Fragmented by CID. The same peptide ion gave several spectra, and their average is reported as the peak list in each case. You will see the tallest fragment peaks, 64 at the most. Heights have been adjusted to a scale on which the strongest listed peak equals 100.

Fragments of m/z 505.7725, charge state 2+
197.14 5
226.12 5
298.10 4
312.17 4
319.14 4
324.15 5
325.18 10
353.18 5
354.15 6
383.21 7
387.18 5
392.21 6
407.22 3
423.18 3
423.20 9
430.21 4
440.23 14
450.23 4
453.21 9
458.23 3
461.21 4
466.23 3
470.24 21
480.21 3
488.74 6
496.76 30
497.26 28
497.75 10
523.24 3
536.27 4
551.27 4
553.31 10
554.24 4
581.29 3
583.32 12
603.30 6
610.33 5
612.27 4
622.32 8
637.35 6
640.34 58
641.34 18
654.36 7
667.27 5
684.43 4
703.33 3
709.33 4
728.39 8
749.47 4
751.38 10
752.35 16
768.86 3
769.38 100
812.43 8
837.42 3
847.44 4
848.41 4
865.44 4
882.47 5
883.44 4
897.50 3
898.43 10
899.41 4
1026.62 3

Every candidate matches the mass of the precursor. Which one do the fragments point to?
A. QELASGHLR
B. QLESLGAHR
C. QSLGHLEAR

B, that is, QLESLGAHR. b and y ion matches: 2 for A, 8 for B and 2 for C.

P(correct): 0.99
Ions assigned: 769.38 (y7), 640.34 (y6), 496.76 (p-H2O++), 497.26 (p-NH3++), 641.34 (y6 13C), 752.35 (y7-NH3), 440.23 (y4), 751.38 (y7-H2O), 553.31 (y5), 423.20 (y4-NH3), 622.32 (y6-H2O), 383.21 (y3), 354.15 (b3-NH3), 882.47 (y8), 353.18 (b3-H2O), 387.18 (internal-ESLG), 312.17 (y2), 865.44 (y8-NH3), 536.27 (y5-NH3), 458.23 (b4)